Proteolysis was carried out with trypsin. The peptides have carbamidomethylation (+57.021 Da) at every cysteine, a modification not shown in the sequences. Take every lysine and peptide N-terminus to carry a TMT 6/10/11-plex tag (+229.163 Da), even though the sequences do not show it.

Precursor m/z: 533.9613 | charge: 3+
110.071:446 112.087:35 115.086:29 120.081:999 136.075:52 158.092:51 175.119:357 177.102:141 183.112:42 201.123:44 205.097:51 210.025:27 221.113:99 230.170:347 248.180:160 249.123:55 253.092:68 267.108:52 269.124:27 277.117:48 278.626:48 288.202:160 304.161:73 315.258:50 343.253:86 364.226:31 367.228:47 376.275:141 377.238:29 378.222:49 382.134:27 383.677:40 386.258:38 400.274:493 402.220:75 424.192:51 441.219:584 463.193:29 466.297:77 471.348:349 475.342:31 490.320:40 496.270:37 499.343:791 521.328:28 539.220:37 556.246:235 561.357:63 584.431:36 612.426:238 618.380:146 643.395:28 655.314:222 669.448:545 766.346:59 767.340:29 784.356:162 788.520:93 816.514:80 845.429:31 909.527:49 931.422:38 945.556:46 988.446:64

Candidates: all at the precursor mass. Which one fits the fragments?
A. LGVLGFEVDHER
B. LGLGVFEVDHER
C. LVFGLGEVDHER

Option A. Matched fragment ions of the b and y series: 17 for A, 14 for B and 11 for C.

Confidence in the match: 0.99
Ion assignments: imm H 110.071, imm R-NH3 112.087, imm F 120.081, y(1)-NH3 158.092, y(1) 175.119, internal GF-CO 177.102, internal GF 205.097, y(3)^2 221.113, intact tag 230.170, internal FE-CO 249.123, internal DH 253.092, internal HE 267.108, internal FE 277.117, y(4)^2 278.626, y(2) 304.161, a(1) 315.258, b(1) 343.253, internal DHE 382.134, y(6)-H2O^2 383.677, b(2) 400.274, y(3)-NH3 424.192, y(3) 441.219, a(3) 471.348, b(3) 499.343, y(4)-NH3 539.220, y(4) 556.246, a(4) 584.431, b(4) 612.426, y(5) 655.314, b(5) 669.448, y(6)-H2O 766.346, y(6) 784.356, a(6) 788.520, b(6) 816.514, y(7) 931.422, b(7) 945.556, y(8) 988.446